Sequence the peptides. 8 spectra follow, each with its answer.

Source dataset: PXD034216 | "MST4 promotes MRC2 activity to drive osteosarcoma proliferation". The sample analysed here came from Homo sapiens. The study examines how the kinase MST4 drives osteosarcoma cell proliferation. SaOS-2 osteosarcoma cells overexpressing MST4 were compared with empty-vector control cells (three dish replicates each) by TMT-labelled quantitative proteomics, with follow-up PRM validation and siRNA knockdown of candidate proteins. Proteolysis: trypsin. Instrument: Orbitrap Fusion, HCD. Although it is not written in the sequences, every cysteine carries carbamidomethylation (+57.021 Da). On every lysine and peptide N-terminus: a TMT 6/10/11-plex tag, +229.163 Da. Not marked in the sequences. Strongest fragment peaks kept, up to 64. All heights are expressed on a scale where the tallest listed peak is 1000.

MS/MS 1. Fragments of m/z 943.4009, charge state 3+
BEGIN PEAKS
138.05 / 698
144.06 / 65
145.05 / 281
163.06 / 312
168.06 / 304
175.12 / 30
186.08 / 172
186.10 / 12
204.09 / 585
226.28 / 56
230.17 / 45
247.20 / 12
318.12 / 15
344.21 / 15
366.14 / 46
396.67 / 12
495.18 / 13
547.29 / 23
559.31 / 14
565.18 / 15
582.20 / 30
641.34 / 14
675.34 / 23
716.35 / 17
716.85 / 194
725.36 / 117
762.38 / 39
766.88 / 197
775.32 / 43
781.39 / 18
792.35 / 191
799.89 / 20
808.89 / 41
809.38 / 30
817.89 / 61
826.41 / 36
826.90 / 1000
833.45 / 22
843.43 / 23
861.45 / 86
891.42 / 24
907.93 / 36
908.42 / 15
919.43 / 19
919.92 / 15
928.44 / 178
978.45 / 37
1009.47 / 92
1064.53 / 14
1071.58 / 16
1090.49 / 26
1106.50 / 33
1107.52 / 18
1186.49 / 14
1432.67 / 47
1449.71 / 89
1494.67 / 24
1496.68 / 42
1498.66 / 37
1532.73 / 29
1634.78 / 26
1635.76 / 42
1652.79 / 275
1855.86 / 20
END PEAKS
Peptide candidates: {"N(HexNAc2Hex6)QSVPLSCCR": "90%"}
Mods: an N-glycan of composition HexNAc2Hex6 on N1 | Elemental formula: C107[13C]4H187N20[15N]O59S2 | Calculated monoisotopic mass: 2827.1824 Da | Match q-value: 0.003 | Measured neutral mass: 2827.181 Da
Explained peaks:
m/z 175.12: y1
m/z 495.18: y3
m/z 582.20: y4
m/z 792.35: y6
m/z 396.67: y6(2+)
m/z 891.42: y7
m/z 978.45: y8
m/z 1106.50: y9
m/z 344.21: b1
m/z 559.31: b3
m/z 318.12: y2-NH3
m/z 565.18: y4-NH3
m/z 775.32: y6-NH3
m/z 641.34: b4-NH3
m/z 138.05: HexNAc fragment oxonium
m/z 144.06: HexNAc fragment oxonium
m/z 168.06: HexNAc-2H2O oxonium
m/z 186.08: HexNAc-H2O oxonium
m/z 204.09: HexNAc oxonium
m/z 366.14: HexHexNAc oxonium
m/z 725.36: Y0(2+)
m/z 826.90: Y1(2+)
m/z 928.44: Y2(2+)
m/z 1009.47: Y3(2+)
m/z 1090.49: Y4(2+)
m/z 1449.71: Y0
m/z 1652.79: Y1
m/z 1855.86: Y2
m/z 230.17: intact tag

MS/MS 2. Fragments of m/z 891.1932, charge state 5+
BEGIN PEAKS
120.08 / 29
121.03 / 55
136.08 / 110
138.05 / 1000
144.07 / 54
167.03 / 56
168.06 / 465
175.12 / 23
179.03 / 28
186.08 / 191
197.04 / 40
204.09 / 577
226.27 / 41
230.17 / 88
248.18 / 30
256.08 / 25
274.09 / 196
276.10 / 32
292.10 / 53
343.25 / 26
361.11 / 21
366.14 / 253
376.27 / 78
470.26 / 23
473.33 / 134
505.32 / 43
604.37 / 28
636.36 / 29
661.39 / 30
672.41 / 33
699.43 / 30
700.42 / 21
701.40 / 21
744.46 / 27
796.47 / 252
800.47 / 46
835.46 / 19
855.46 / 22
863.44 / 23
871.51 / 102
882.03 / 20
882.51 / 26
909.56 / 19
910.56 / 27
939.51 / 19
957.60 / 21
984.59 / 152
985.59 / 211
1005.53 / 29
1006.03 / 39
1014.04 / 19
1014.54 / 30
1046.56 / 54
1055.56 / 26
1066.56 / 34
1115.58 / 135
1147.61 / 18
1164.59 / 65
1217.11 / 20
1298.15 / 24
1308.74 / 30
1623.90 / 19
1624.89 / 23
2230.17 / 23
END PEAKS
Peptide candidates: {"AFNSTLPTMAQMEK, glycosylated (about 2425 Da of glycan, composition uncertain)": "90%"}
Measured neutral mass: 4450.930 Da
Explained peaks:
m/z 376.27: y1
m/z 505.32: y2
m/z 636.36: y3
m/z 835.46: y5
m/z 1164.59: y8
m/z 138.05: HexNAc fragment oxonium
m/z 144.07: HexNAc fragment oxonium
m/z 168.06: HexNAc-2H2O oxonium
m/z 186.08: HexNAc-H2O oxonium
m/z 204.09: HexNAc oxonium
m/z 274.09: NeuAc-H2O oxonium
m/z 292.10: NeuAc oxonium
m/z 366.14: HexHexNAc oxonium
m/z 1014.04: Y0(2+)
m/z 1115.58: Y1(2+)
m/z 1217.11: Y2(2+)
m/z 1298.15: Y3(2+)
m/z 2230.17: Y1
m/z 120.08: imm(F)
m/z 230.17: intact tag
m/z 1014.54: Y0(2+)+i

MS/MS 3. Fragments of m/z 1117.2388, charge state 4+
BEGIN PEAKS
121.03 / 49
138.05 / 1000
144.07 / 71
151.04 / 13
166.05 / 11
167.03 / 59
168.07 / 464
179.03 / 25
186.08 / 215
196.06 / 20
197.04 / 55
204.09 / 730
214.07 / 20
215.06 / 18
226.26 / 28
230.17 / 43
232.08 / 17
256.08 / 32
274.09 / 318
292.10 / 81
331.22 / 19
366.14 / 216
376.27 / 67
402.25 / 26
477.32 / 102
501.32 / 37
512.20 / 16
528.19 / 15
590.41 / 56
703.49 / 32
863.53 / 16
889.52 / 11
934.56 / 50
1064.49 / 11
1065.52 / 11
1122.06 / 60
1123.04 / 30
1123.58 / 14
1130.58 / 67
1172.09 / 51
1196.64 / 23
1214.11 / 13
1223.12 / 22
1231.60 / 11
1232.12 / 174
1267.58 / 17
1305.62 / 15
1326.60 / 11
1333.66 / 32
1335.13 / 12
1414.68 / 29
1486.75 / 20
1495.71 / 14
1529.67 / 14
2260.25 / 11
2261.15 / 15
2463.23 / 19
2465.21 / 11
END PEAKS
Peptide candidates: {"TAVNCSSDFDACLITK with an N-glycan of about 2206 Da, composition not settled": "90%"}
Measured neutral mass: 4464.926 Da
Explained peaks:
m/z 376.27: y1
m/z 477.32: y2
m/z 590.41: y3
m/z 703.49: y4
m/z 934.56: y6
m/z 1196.64: y8
m/z 331.22: b1
m/z 402.25: b2
m/z 501.32: b3
m/z 1064.49: b8
m/z 138.05: HexNAc fragment oxonium
m/z 144.07: HexNAc fragment oxonium
m/z 168.07: HexNAc-2H2O oxonium
m/z 186.08: HexNAc-H2O oxonium
m/z 204.09: HexNAc oxonium
m/z 274.09: NeuAc-H2O oxonium
m/z 292.10: NeuAc oxonium
m/z 366.14: HexHexNAc oxonium
m/z 512.20: HexHexNAcFuc oxonium
m/z 528.19: Hex2HexNAc oxonium
m/z 1130.58: Y0(2+)
m/z 1232.12: Y1(2+)
m/z 1333.66: Y2(2+)
m/z 1414.68: Y3(2+)
m/z 1495.71: Y4(2+)
m/z 2463.23: Y1
m/z 230.17: intact tag

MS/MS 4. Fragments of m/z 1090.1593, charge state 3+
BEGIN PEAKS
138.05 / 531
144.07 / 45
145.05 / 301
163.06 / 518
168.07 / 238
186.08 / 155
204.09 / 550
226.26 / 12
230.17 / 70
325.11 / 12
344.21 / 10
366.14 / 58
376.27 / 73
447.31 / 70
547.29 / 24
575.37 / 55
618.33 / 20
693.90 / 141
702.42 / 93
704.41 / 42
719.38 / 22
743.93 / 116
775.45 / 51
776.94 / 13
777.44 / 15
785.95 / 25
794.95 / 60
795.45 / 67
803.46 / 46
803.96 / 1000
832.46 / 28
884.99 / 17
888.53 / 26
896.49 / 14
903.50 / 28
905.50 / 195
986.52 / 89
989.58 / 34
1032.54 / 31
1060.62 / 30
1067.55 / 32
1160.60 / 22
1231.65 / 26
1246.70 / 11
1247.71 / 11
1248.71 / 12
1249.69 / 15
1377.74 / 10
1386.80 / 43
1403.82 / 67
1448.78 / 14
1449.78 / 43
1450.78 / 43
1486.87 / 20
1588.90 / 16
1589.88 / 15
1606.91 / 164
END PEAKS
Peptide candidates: {"N(HexNAc2Hex9)ATLAEQAK": "90%"}
Mods: an N-glycan of composition HexNAc2Hex9 on N1 | Elemental formula: C125[13C]8H224N16[15N]2O74 | Calculated monoisotopic mass: 3267.4527 Da | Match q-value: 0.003 | Measured neutral mass: 3267.456 Da
Explained peaks:
m/z 376.27: y1
m/z 447.31: y2
m/z 575.37: y3
m/z 704.41: y4
m/z 775.45: y5
m/z 888.53: y6
m/z 989.58: y7
m/z 1060.62: y8
m/z 344.21: b1
m/z 138.05: HexNAc fragment oxonium
m/z 144.07: HexNAc fragment oxonium
m/z 168.07: HexNAc-2H2O oxonium
m/z 186.08: HexNAc-H2O oxonium
m/z 204.09: HexNAc oxonium
m/z 366.14: HexHexNAc oxonium
m/z 702.42: Y0(2+)
m/z 803.96: Y1(2+)
m/z 905.50: Y2(2+)
m/z 986.52: Y3(2+)
m/z 1067.55: Y4(2+)
m/z 1403.82: Y0
m/z 1606.91: Y1
m/z 230.17: intact tag

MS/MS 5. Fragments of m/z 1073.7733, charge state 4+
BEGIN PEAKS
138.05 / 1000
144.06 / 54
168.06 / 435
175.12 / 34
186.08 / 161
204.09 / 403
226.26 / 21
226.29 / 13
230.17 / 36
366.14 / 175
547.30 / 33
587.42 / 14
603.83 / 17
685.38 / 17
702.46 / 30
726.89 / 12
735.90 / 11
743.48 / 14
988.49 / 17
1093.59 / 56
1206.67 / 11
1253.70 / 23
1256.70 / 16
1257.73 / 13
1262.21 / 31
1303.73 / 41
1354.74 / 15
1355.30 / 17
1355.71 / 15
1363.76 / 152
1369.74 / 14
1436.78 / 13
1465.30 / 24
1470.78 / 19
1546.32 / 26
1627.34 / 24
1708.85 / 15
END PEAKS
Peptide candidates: {"KDFEDLYTPVN(HexNAc4Hex5Fuc1)GSIVIVR": "90%"}
Mods: an N-glycan of composition HexNAc4Hex5Fuc1 on N11 | Elemental formula: C178[13C]8H301N29[15N]2O82 | Calculated monoisotopic mass: 4291.0545 Da | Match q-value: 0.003 | Measured neutral mass: 4291.064 Da
Explained peaks:
m/z 175.12: y1
m/z 743.48: y7
m/z 587.42: b1
m/z 702.46: b2
m/z 1093.59: b5
m/z 547.30: b5(2+)
m/z 1206.67: b6
m/z 603.83: b6(2+)
m/z 1369.74: b7
m/z 685.38: b7(2+)
m/z 1470.78: b8
m/z 735.90: b8(2+)
m/z 726.89: b8-H2O(2+)
m/z 138.05: HexNAc fragment oxonium
m/z 144.06: HexNAc fragment oxonium
m/z 168.06: HexNAc-2H2O oxonium
m/z 186.08: HexNAc-H2O oxonium
m/z 204.09: HexNAc oxonium
m/z 366.14: HexHexNAc oxonium
m/z 1262.21: Y0(2+)
m/z 1363.76: Y1(2+)
m/z 1436.78: Y1+Fuc(2+)
m/z 1465.30: Y2(2+)
m/z 1546.32: Y3(2+)
m/z 1627.34: Y4(2+)
m/z 230.17: intact tag

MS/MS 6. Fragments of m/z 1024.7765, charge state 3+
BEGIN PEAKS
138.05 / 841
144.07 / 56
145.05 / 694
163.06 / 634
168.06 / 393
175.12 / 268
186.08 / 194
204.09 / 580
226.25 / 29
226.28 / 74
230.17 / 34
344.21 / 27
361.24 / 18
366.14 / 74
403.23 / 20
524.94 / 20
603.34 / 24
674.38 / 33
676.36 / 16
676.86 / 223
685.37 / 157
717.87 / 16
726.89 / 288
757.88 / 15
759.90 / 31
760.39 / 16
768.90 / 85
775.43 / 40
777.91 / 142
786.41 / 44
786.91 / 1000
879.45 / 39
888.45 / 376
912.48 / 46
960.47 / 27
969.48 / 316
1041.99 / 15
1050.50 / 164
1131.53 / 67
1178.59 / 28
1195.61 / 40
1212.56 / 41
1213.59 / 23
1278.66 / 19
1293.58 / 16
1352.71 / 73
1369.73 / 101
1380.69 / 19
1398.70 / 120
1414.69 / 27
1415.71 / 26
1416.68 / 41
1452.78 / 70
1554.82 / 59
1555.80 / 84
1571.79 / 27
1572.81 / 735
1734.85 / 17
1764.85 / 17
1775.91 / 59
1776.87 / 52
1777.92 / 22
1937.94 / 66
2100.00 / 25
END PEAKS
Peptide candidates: {"NN(HexNAc2Hex8)HTASILDR": "90%"}
Mods: an N-glycan of composition HexNAc2Hex8 on N2 | Elemental formula: C118[13C]4H203N20[15N]O69 | Calculated monoisotopic mass: 3071.3126 Da | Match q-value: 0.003 | Measured neutral mass: 3071.308 Da
Explained peaks:
m/z 175.12: y1
m/z 403.23: y3
m/z 603.34: y5
m/z 674.38: y6
m/z 775.43: y7
m/z 912.48: y8
m/z 344.21: b1
m/z 1178.59: b9-NH3
m/z 138.05: HexNAc fragment oxonium
m/z 144.07: HexNAc fragment oxonium
m/z 168.06: HexNAc-2H2O oxonium
m/z 186.08: HexNAc-H2O oxonium
m/z 204.09: HexNAc oxonium
m/z 366.14: HexHexNAc oxonium
m/z 524.94: Y1(3+)
m/z 685.37: Y0(2+)
m/z 786.91: Y1(2+)
m/z 888.45: Y2(2+)
m/z 969.48: Y3(2+)
m/z 1050.50: Y4(2+)
m/z 1131.53: Y5(2+)
m/z 1369.73: Y0
m/z 1572.81: Y1
m/z 1937.94: Y3
m/z 2100.00: Y4
m/z 230.17: intact tag

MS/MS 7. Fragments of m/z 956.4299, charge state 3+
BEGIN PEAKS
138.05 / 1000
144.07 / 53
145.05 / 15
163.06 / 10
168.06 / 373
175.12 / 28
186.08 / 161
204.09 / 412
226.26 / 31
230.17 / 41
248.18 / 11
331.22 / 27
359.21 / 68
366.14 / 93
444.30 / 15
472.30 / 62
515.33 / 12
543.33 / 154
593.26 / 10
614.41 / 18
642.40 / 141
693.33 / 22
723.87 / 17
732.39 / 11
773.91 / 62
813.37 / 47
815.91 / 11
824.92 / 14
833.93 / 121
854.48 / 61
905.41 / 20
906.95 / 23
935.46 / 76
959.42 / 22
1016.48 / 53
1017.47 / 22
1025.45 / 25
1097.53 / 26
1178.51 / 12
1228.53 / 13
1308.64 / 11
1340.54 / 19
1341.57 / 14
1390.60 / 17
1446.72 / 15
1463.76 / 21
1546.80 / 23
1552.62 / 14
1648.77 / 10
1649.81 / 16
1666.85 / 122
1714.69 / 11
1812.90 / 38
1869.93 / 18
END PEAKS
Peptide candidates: {"ELAVPDGYTN(HexNAc3Hex4Fuc1)R": "90%"}
Mods: an N-glycan of composition HexNAc3Hex4Fuc1 on N10 | Elemental formula: C115[13C]4H192N19[15N]O60 | Calculated monoisotopic mass: 2866.2692 Da | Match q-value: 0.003 | Measured neutral mass: 2866.268 Da
Explained peaks:
m/z 175.12: y1
m/z 359.21: b1
m/z 472.30: b2
m/z 543.33: b3
m/z 642.40: b4
m/z 854.48: b6
m/z 593.26: y5-NH3
m/z 331.22: a1
m/z 444.30: a2
m/z 515.33: a3
m/z 614.41: a4
m/z 138.05: HexNAc fragment oxonium
m/z 144.07: HexNAc fragment oxonium
m/z 168.06: HexNAc-2H2O oxonium
m/z 186.08: HexNAc-H2O oxonium
m/z 204.09: HexNAc oxonium
m/z 366.14: HexHexNAc oxonium
m/z 732.39: Y0(2+)
m/z 833.93: Y1(2+)
m/z 906.95: Y1+Fuc(2+)
m/z 935.46: Y2(2+)
m/z 1016.48: Y3(2+)
m/z 1097.53: Y4(2+)
m/z 1463.76: Y0
m/z 1666.85: Y1
m/z 1812.90: Y1+Fuc
m/z 1869.93: Y2
m/z 230.17: intact tag

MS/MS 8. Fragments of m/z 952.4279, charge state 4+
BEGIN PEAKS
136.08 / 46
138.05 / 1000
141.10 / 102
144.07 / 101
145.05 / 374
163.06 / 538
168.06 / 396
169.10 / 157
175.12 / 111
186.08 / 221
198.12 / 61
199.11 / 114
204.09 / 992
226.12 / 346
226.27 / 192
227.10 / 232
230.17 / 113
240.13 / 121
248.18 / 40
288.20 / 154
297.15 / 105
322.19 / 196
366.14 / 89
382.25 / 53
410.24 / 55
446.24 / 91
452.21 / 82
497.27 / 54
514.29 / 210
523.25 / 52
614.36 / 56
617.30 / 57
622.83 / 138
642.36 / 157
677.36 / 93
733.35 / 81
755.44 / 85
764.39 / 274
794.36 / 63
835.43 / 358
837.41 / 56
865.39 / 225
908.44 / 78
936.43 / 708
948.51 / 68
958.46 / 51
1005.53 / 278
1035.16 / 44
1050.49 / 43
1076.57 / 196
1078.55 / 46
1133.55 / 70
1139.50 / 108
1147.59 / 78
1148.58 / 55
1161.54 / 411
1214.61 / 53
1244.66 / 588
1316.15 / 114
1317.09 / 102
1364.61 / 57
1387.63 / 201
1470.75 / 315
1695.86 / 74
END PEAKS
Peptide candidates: {"N(HexNAc2Hex6)CSAAPQPEPAAGLASYPELR": "90%"}
Mods: an N-glycan of composition HexNAc2Hex6 on N1 | Elemental formula: C154[13C]4H253N30[15N]O74S | Calculated monoisotopic mass: 3805.6812 Da | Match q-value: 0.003 | Measured neutral mass: 3805.682 Da
Explained peaks:
m/z 175.12: y1
m/z 288.20: y2
m/z 514.29: y4
m/z 677.36: y5
m/z 764.39: y6
m/z 835.43: y7
m/z 948.51: y8
m/z 1005.53: y9
m/z 1076.57: y10
m/z 1244.66: y12
m/z 622.83: y12(2+)
m/z 1470.75: y14
m/z 1695.86: y16
m/z 733.35: b5
m/z 958.46: b7
m/z 497.27: y4-NH3
m/z 138.05: HexNAc fragment oxonium
m/z 144.07: HexNAc fragment oxonium
m/z 168.06: HexNAc-2H2O oxonium
m/z 186.08: HexNAc-H2O oxonium
m/z 204.09: HexNAc oxonium
m/z 366.14: HexHexNAc oxonium
m/z 1214.61: Y0(2+)
m/z 1316.15: Y1(2+)
m/z 141.10: internal AP-CO
m/z 169.10: internal AP
m/z 198.12: internal PQ-CO
m/z 199.11: internal PE-CO
m/z 226.12: internal PQ
m/z 227.10: internal PE
m/z 240.13: internal AAP
m/z 297.15: internal APQ
m/z 410.24: internal PAAGL
m/z 452.21: internal PQPE
m/z 523.25: internal PEPAAG
m/z 136.08: imm(Y)
m/z 230.17: intact tag